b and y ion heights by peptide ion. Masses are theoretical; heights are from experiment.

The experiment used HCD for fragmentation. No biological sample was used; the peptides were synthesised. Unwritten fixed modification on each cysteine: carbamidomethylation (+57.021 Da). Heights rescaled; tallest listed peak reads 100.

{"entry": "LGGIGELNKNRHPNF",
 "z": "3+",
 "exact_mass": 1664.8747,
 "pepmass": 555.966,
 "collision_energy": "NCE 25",
 "ions": [[166.086,4.9,"y(1)"],[171.113,11.2,"b(2)"],[228.134,8.3,"b(3)"],[341.218,3.9,"b(4)"],[377.182,7.8,"y(3)"],[398.240,0.6,"b(5)"],[513.765,0.6,"y(8)^2"],[527.282,1.2,"b(6)"],[570.307,4.1,"y(9)^2"],[634.828,3.7,"y(10)^2"],[645.357,10.8,"b(12)^2"],[663.339,56.7,"y(11)^2"],[719.881,8.4,"y(12)^2"],[748.392,48.9,"y(13)^2"],[750.905,1.8,"b(14)^2"],[776.903,100.0,"y(14)^2"]]}

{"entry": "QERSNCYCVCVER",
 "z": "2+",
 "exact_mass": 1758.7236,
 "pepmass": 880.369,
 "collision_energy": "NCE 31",
 "ions": [[175.119,100.0,"y(1)"],[258.108,8.1,"b(2)"],[403.230,17.3,"y(3)"],[414.210,25.9,"b(3)"],[563.261,31.5,"y(4)"],[662.329,12.1,"y(5)"],[679.258,9.7,"b(10)^2"],[751.818,70.4,"y(11)^2"],[816.340,11.0,"y(12)^2"],[822.360,30.2,"y(6)"],[985.423,31.7,"y(7)"],[1145.454,15.8,"y(8)"],[1197.478,22.1,"b(9)"],[1259.497,23.0,"y(9)"],[1346.529,29.4,"y(10)"],[1585.619,62.2,"b(12)"]]}

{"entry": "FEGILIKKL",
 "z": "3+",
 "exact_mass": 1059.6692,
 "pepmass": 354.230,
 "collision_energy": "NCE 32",
 "ions": [[132.102,12.8,"y(1)"],[260.197,100.0,"y(2)"],[277.118,22.0,"b(2)"],[307.734,24.6,"y(5)^2"],[334.140,32.0,"b(3)"],[364.276,4.3,"y(6)^2"],[388.292,82.6,"y(3)"],[392.786,7.8,"y(7)^2"],[447.224,5.1,"b(4)"],[501.376,47.1,"y(4)"],[614.460,38.1,"y(5)"],[727.544,2.5,"y(6)"]]}

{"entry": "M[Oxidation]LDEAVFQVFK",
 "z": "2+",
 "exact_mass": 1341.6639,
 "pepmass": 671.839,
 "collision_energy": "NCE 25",
 "ions": [[147.113,10.0,"y(1)"],[261.127,57.9,"b(2)"],[294.181,28.5,"y(2)"],[376.154,27.1,"b(3)"],[393.250,14.1,"y(3)"],[505.196,19.1,"b(4)"],[521.308,17.0,"y(4)"],[541.779,0.4,"y(9)^2"],[576.233,16.9,"b(5)"],[598.322,0.3,"y(10)^2"],[668.377,56.8,"y(5)"],[675.302,15.5,"b(6)"],[767.445,38.0,"y(6)"],[822.370,4.6,"b(7)"],[838.482,41.3,"y(7)"],[950.429,5.2,"b(8)"],[967.525,35.7,"y(8)"],[1049.497,7.0,"b(9)"],[1082.552,100.0,"y(9)"],[1195.636,10.5,"y(10)"]]}

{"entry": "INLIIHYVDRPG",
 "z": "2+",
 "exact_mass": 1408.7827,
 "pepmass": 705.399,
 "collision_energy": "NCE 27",
 "ions": [[173.092,14.8,"y(2)"],[228.134,47.9,"b(2)"],[329.193,20.6,"y(3)"],[341.218,97.6,"b(3)"],[422.209,26.2,"y(7)^2"],[444.220,11.0,"y(4)"],[454.302,49.3,"b(4)"],[478.751,16.2,"y(8)^2"],[535.293,13.9,"y(9)^2"],[543.289,18.6,"y(5)"],[567.386,13.4,"b(5)"],[591.835,33.3,"y(10)^2"],[619.356,21.4,"b(10)^2"],[648.857,22.9,"y(11)^2"],[704.445,12.9,"b(6)"],[706.352,47.9,"y(6)"],[843.411,100.0,"y(7)"],[867.509,7.9,"b(7)"],[956.495,83.4,"y(8)"],[1069.579,26.0,"y(9)"],[1081.604,9.1,"b(9)"],[1182.663,10.1,"y(10)"]]}

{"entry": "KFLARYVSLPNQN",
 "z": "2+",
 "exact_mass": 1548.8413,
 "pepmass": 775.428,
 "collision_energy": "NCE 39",
 "ions": [[133.061,50.5,"y(1)"],[261.119,29.9,"y(2)"],[276.171,9.1,"b(2)"],[375.162,16.3,"y(3)"],[460.292,10.5,"b(4)"],[472.215,68.5,"y(4)"],[483.282,16.7,"b(8)^2"],[616.393,43.1,"b(5)"],[779.456,27.6,"b(6)"],[878.525,22.1,"b(7)"],[965.557,88.6,"b(8)"],[1078.641,100.0,"b(9)"],[1090.564,12.2,"y(9)"],[1274.685,18.7,"y(11)"],[1289.736,27.5,"b(11)"]]}

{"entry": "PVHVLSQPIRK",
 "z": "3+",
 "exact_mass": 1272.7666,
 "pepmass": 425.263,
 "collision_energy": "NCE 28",
 "ions": [[147.113,12.6,"y(1)"],[197.128,13.0,"b(2)"],[217.132,2.9,"b(4)^2"],[257.179,26.0,"y(4)^2"],[273.674,8.1,"b(5)^2"],[317.190,6.7,"b(6)^2"],[334.187,17.0,"b(3)"],[364.724,4.3,"y(6)^2"],[381.219,6.0,"b(7)^2"],[416.298,6.0,"y(3)"],[421.266,4.2,"y(7)^2"],[433.256,24.7,"b(4)"],[470.801,8.3,"y(8)^2"],[513.351,100.0,"y(4)"],[539.330,41.7,"y(9)^2"],[546.340,10.9,"b(5)"],[588.864,7.7,"y(10)^2"],[633.372,7.1,"b(6)"],[641.409,6.7,"y(5)"],[728.441,12.2,"y(6)"],[761.430,4.4,"b(7)"],[841.525,9.8,"y(7)"],[940.594,2.3,"y(8)"]]}

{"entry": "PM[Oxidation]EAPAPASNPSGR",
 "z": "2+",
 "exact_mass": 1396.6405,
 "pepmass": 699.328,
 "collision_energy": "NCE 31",
 "ions": [[175.119,3.8,"y(1)"],[245.095,21.4,"b(2)"],[374.138,24.0,"b(3)"],[393.199,3.9,"y(8)^2"],[416.225,6.9,"y(4)"],[445.175,41.5,"b(4)"],[477.244,2.5,"y(10)^2"],[542.228,3.0,"b(5)"],[613.265,9.0,"b(6)"],[617.300,2.5,"y(6)"],[785.390,33.1,"y(8)"],[856.427,6.9,"y(9)"],[953.480,100.0,"y(10)"],[1024.517,15.6,"y(11)"],[1153.560,16.8,"y(12)"],[1300.595,2.5,"y(13)"]]}

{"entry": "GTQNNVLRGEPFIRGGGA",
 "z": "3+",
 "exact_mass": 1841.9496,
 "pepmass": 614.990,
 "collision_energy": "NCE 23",
 "ions": [[147.076,0.7,"y(2)"],[159.076,2.3,"b(2)"],[261.119,0.4,"y(4)"],[287.135,0.5,"b(3)"],[387.716,14.7,"y(8)^2"],[401.178,0.8,"b(4)"],[442.241,2.0,"b(8)^2"],[470.752,1.0,"b(9)^2"],[530.305,1.2,"y(6)"],[535.273,10.7,"b(10)^2"],[558.799,3.7,"y(11)^2"],[583.799,0.6,"b(11)^2"],[615.341,100.0,"y(12)^2"],[657.333,0.7,"b(12)^2"],[664.875,3.3,"y(13)^2"],[677.373,2.0,"y(7)"],[721.897,4.0,"y(14)^2"],[727.373,0.7,"b(7)"],[774.426,18.4,"y(8)"],[778.918,11.7,"y(15)^2"],[820.437,0.8,"b(15)^2"],[842.948,7.1,"y(16)^2"],[877.458,1.9,"b(17)^2"],[960.490,1.3,"y(10)"],[1069.538,4.0,"b(10)"]]}